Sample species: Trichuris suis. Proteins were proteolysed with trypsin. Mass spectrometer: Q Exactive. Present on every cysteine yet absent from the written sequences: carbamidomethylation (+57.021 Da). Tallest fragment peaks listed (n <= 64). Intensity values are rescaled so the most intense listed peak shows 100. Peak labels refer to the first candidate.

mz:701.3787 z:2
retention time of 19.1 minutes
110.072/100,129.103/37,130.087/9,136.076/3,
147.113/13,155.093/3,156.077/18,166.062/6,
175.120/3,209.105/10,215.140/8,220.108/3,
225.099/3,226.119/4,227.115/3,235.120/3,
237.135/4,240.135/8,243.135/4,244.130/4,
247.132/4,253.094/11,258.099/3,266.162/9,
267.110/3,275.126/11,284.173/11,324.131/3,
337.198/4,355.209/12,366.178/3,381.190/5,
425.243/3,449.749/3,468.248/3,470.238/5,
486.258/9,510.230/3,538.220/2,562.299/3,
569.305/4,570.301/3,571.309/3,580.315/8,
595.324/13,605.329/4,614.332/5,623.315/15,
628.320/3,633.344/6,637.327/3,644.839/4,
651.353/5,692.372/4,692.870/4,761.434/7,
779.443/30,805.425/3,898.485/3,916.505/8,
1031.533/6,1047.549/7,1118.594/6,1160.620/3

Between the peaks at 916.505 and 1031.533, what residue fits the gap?
The distance between the peaks is 115.028, which fits the residue mass of aspartate (D), 115.027.

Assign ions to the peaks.
110.072 [imm. H], 129.103 [y1-H2O+], 130.087 [y1-NH3+], 147.113 [y1+], 209.105 [int(AH)], 215.140 [a2+], 225.099 [int(DH-CO)], 235.120 [int(HP)], 243.135 [b2+], 244.130 [int(KD)], 253.094 [int(DH)], 266.162 [y2-H2O+], 284.173 [y2+], 324.131 [int(DAH)], 337.198 [y3-H2O+], 355.209 [y3+], 381.190 [int(KDH)], 425.243 [int(PLVD)], 449.749 [y8-H2O++], 468.248 [b4-H2O+], 470.238 [y4+], 486.258 [b4+], 510.230 [int(EKDH)], 569.305 [y5+], 571.309 [y10-H2O++], 580.315 [y10++], 595.324 [a5+], 623.315 [b5+], 644.839 [y11++], 692.372 [prec-H2O++], 692.870 [prec-NH3++], 761.434 [y7-H2O+], 779.443 [y7+], 898.485 [y8-H2O+], 916.505 [y8+], 1031.533 [y9+], 1047.549 [b9+], 1118.594 [b10+]

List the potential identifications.
IEKDHPLVDAHK
ID confidence: 99%

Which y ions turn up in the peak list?
y1, y2, y3, y4, y5, y7, y8, y9, y10 and y11.

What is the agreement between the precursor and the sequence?
The calculated value is m/z 701.3779, and the resulting error is +1.2 ppm.